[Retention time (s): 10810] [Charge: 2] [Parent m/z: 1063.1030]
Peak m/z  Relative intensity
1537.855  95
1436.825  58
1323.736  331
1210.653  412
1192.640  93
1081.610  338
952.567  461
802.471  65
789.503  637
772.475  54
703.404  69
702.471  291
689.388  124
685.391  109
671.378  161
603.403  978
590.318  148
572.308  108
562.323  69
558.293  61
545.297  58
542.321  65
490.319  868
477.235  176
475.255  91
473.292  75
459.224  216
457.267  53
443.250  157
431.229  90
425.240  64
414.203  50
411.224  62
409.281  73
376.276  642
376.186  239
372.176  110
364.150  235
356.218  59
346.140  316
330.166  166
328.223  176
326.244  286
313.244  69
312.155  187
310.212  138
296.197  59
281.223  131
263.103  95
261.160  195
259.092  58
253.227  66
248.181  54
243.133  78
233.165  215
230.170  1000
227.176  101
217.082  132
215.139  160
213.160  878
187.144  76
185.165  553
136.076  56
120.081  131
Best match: IVLFDTLLEEYSVLNK[+229.1629]
Match probability: 0.99
Mods: a TMT 6/10/11-plex tag on K16
Theoretical neutral mass: 2124.1921 Da
Mass error: -0.3 ppm
Explained intensity: 88%
Backbone bonds with an ion: 13 of 15
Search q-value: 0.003
Source protein: CAAX prenyl protease 1 homolog (ZMPSTE24, O75844)
Residues: 277-292
Neutral mass: 2124.191 Da
Residues the ladder does not order: I1-V2, F4-D5
Marked peaks: imm F 120.081 | imm Y 136.076 | a2 185.165 | int TL-CO 187.144 | b2 213.160 | int TL 215.139 | int DT 217.082 | int LL 227.176 | tag ion 230.170 | int LF-CO 233.165 | int LE 243.133 | int EE 259.092 | int LF 261.160 | int FD 263.103 | int TLL-H2O 310.212 | int DTL-H2O 312.155 | b3 326.244 | int TLL 328.223 | int DTL 330.166 | int FDT-H2O 346.140 | int LLE 356.218 | int FDT 364.150 | int LEE 372.176 | int LFD 376.186 | y1 376.276 | int DTLL 443.250 | int TLLE 457.267 | y2-NH3 473.292 | int VLFD 475.255 | int LFDT 477.235 | y2 490.319 | y3 603.403 | b6-H2O 671.378 | b6 689.388 | y4 702.471 | y5-NH3 772.475 | y5 789.503 | b7 802.471 | y6 952.567 | y7 1081.610 | y8-H2O 1192.640 | y8 1210.653 | y9 1323.736 | y10 1436.825 | y11 1537.855

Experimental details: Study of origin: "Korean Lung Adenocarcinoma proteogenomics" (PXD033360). The sample is from Homo sapiens. Sample details: material: lung tissue; clinical group: never-smoker lung adenocarcinoma without EGFR or ALK alteration; extract: tryptic peptides, high-pH reversed-phase fraction, global proteome; fraction: 4. Proteins were subjected to digestion with trypsin. Peptides were fragmented with HCD and the spectra were recorded on Q Exactive.